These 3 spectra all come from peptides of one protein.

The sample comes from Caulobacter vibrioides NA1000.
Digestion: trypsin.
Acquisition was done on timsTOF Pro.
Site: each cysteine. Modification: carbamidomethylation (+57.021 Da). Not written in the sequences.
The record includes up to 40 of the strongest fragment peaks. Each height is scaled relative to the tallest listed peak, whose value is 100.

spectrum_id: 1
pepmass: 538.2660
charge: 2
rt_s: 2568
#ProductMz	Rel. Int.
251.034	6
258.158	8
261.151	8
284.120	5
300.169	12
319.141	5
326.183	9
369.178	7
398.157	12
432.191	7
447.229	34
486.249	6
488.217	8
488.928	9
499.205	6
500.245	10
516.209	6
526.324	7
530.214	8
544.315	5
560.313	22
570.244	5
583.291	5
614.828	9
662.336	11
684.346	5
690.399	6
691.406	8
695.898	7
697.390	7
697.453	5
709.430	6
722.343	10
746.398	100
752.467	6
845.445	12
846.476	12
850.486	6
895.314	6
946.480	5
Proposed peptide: DDVWLWGGK
Estimated probability: 99%
Competing matches: none close
Labelled peaks: {"y3 +GGK": 261.151, "y4 +W": 447.229, "y5 +L": 560.313, "y6 +W": 746.398, "y7 +V": 845.445, "b4": 516.209}

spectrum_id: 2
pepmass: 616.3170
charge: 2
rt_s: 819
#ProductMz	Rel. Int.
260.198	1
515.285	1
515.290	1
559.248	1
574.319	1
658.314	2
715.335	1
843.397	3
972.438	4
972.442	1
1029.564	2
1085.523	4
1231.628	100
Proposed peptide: SDRAEVGQELK
Estimated probability: 99%
Competing matches: none close
Labelled peaks: {"y2 +LK": 260.198, "y5 +GQE": 574.319, "y9": 1029.564, "y9²⁺": 515.290, "b5": 559.248, "b6 +V": 658.314, "b7 +G": 715.335, "b8 +Q": 843.397, "b9 +E": 972.438, "b10 +L": 1085.523, "precursor": 1231.628}

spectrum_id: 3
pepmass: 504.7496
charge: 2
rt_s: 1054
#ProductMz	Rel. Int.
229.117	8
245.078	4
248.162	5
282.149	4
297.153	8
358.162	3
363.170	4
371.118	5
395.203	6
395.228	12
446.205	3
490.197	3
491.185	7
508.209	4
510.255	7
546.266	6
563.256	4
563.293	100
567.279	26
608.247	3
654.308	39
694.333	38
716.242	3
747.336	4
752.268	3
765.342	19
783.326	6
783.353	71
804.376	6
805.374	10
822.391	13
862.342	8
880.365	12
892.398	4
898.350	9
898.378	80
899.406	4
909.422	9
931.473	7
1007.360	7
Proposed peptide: VSQMPAYGR
Estimated probability: 99%
Competing matches: none close
Labelled peaks: {"y3 +YGR": 395.203, "y5 +PA": 563.293, "y5²⁺": 282.149, "y6 +M": 694.333, "y7 +Q": 822.391, "y8 +S": 909.422, "b4": 446.205, "y5-NH3": 546.266, "y8-NH3": 892.398, "b3-H2O": 297.153}

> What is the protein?
Cbb3-type cytochrome c oxidase subunit (ccoP, A0A0H3C806).

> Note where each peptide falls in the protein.
SDRAEVGQELK (68-78), DDVWLWGGK (140-148), VSQMPAYGR (169-177).

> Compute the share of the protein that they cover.
Covered residues: 29/288 (10%).